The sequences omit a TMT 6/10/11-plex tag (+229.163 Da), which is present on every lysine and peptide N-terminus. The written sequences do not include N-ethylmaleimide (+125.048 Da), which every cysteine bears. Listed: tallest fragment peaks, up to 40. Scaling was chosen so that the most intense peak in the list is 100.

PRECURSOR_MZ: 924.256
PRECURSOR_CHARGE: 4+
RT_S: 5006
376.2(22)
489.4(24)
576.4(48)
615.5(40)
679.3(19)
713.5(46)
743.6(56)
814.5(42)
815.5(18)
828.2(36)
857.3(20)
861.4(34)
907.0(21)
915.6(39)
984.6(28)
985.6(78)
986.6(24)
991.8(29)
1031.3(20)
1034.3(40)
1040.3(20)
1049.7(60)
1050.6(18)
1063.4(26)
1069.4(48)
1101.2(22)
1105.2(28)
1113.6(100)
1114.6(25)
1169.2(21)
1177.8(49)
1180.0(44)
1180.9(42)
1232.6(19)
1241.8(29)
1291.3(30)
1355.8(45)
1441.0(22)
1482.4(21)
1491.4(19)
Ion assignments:
| m/z | ion |
|---|---|
| 376.2 | y1+ |
| 489.4 | y2+ |
| 576.4 | y3+ |
| 713.5 | y4+ |
| 814.5 | y5+ |
| 984.6 | y7+ |
| 1113.6 | y8+ |
| 1105.2 | y16++ |
| 615.5 | b7++ |
| 679.3 | b8++ |
| 743.6 | b9++ |
| 857.3 | b10++ |
| 985.6 | b12++ |
| 1049.7 | b13++ |
| 1177.8 | b15++ |
| 1241.8 | b16++ |
| 1291.3 | b17++ |
| 1355.8 | b18++ |
| 1441.0 | b20++ |
| 1491.4 | b21++ |
| 1069.4 | b23+++ |
| 1232.6 | b16-H2O++ |
| 1482.4 | b21-H2O++ |
| 1040.3 | b22+++ or b13-H2O++ |
| 815.5 | y5+ isotope |
| 1114.6 | y8+ isotope |
Sequence: AEISKLEQQCQQQQQQVEGLTHSLK - high, 99%
Modified residues: only the fixed ones
Intensity explained: 70%
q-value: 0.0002
From protein: Nuclear mitotic apparatus protein 1 (Numa1, E9Q7G0)
Residues the ladder does not order: A1-E7, G19-L20

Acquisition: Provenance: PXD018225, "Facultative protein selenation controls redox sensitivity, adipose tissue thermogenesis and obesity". Sample from Mus musculus. Digestion enzyme: trypsin. The fragmentation method was CID, and the measurements were made on LTQ Orbitrap Velos. MS2 resolution: low (0.5 m/z tolerance).